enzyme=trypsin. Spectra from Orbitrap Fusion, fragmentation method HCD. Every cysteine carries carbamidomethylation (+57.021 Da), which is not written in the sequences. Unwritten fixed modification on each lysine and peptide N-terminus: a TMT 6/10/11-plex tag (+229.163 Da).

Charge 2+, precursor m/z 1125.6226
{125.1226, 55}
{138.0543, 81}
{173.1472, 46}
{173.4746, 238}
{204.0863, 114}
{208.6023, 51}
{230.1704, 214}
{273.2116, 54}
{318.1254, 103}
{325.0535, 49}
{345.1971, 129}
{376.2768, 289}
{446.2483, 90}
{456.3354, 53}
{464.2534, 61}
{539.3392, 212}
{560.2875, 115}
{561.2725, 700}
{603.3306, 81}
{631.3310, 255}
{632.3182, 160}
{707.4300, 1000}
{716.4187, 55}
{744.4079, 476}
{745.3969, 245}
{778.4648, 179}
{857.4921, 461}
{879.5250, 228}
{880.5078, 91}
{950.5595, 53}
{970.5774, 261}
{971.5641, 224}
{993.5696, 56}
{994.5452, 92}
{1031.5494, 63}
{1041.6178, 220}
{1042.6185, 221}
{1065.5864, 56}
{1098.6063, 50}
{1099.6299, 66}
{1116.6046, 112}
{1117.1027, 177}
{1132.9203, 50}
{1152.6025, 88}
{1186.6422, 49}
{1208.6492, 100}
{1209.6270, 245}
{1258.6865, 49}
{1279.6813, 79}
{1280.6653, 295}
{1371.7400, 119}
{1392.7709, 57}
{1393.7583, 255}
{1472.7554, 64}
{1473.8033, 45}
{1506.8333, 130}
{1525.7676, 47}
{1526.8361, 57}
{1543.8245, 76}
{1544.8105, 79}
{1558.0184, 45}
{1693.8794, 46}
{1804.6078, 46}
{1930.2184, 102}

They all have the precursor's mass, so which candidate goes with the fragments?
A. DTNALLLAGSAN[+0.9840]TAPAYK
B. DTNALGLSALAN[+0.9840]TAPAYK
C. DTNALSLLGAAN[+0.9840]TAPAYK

Choose A, DTNALLLAGSAN[+0.9840]TAPAYK.

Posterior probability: 98%
Labelled peaks:
  707.4300 y4
  744.4079 b5
  857.4921 b6
  1280.6653 y11
  376.2768 y1
  970.5774 b7
  631.3310 b4
  1393.7583 y12
  745.3969 y13-NH3 2+
  1209.6270 y10
  879.5250 y6
  1042.6185 b8 13C
  1041.6178 b8
  230.1704 intact tag
  539.3392 y2
  778.4648 y5
  1117.1027 p-NH3 2+
  632.3182 y11-NH3 2+
  1506.8333 y13
  345.1971 b1
  1371.7400 b12
  560.2875 b3
  1116.6046 p-H2O 2+
  994.5452 y7
  446.2483 b2
  1152.6025 y9
  603.3306 a4
  1543.8245 b14
  1472.7554 b13
  1065.5864 y8
  716.4187 a5
  1693.8794 b16-H2O